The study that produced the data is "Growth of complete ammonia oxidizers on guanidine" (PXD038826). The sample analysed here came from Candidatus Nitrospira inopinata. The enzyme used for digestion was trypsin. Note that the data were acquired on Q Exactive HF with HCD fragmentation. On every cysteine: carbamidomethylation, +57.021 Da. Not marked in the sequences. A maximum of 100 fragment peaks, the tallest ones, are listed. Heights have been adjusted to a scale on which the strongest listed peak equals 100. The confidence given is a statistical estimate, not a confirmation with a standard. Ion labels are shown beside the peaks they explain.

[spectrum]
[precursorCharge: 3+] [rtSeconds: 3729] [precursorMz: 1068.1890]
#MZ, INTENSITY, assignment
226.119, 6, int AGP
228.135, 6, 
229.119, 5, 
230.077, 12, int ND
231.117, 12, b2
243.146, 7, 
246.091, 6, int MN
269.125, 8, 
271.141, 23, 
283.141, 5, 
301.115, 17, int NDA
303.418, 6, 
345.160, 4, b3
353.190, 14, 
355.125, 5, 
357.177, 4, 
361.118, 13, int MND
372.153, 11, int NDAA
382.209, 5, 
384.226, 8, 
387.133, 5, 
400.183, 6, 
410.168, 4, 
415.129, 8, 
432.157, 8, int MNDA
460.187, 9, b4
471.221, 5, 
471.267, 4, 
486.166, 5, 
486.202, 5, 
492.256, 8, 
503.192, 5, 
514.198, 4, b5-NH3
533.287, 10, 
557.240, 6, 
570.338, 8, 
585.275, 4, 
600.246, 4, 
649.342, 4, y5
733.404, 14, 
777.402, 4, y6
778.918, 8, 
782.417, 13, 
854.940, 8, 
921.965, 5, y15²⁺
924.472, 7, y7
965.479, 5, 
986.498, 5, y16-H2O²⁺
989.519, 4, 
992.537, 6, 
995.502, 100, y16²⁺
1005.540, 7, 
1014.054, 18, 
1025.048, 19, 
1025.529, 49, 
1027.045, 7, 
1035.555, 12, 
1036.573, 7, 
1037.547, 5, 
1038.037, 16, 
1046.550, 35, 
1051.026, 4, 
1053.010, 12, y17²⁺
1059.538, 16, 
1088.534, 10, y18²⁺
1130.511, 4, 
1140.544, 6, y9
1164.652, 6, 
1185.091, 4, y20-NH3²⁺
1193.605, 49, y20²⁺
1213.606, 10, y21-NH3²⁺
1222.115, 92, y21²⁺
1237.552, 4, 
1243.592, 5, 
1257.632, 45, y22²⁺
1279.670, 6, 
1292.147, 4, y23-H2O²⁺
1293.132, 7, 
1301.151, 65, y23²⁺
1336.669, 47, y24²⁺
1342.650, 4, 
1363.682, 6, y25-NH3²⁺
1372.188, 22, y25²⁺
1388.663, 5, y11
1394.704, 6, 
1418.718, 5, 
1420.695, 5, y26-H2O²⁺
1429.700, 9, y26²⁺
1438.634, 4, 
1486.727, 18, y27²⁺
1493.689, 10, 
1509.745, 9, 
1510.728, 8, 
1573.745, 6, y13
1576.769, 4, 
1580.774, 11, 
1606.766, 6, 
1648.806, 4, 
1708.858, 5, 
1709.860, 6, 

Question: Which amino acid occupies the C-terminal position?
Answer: It is arginine (R).

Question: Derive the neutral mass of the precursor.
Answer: Computed: 3201.545 Da. Method: (m/z − 1.00728) × 3.

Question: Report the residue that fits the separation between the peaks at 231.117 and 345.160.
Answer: Difference 114.043, in line with asparagine (N) (residue mass 114.043).

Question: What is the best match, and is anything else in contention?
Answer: VMNDAASAGPIADFRIGQFTDTFQNVNFR
Certainty: 99%

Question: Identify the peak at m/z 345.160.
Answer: That's b3 at m/z 345.160, in other words the first 3 residues (VMN), charge 1+.

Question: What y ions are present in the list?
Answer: y5, y6, y7, y9, y11, y13, y15, y16, y17, y18, y20, y21, y22, y23, y24, y25, y26 and y27.